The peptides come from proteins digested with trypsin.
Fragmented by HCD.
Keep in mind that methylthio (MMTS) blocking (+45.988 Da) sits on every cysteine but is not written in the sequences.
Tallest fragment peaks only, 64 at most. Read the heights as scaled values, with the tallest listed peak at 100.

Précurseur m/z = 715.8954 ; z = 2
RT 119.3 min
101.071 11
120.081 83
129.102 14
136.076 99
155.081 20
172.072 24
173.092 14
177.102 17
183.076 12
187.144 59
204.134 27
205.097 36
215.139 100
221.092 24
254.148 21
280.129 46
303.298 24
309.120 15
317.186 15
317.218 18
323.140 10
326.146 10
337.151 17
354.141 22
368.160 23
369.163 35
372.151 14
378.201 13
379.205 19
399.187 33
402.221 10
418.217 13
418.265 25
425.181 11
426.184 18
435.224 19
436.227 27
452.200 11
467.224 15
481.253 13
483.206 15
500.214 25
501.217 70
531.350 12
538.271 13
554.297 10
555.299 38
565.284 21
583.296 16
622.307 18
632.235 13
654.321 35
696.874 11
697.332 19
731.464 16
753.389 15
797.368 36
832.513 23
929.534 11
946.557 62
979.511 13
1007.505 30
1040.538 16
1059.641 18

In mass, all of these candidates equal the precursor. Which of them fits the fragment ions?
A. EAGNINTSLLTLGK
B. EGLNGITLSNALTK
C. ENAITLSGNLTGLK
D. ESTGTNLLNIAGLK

EAGNINTSLLTLGK, choice A.

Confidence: 99%
What each peak is: 946.557 is y9, 204.134 is y2, 418.265 is y4, 832.513 is y8, 354.141 is b4-H2O, 1059.641 is y10, 317.218 is y3, 731.464 is y7, 467.224 is b5-H2O, 129.102 is y1-H2O, 173.092 is a2, 372.151 is b4, 183.076 is b2-H2O, 531.350 is y5, 929.534 is y9-NH3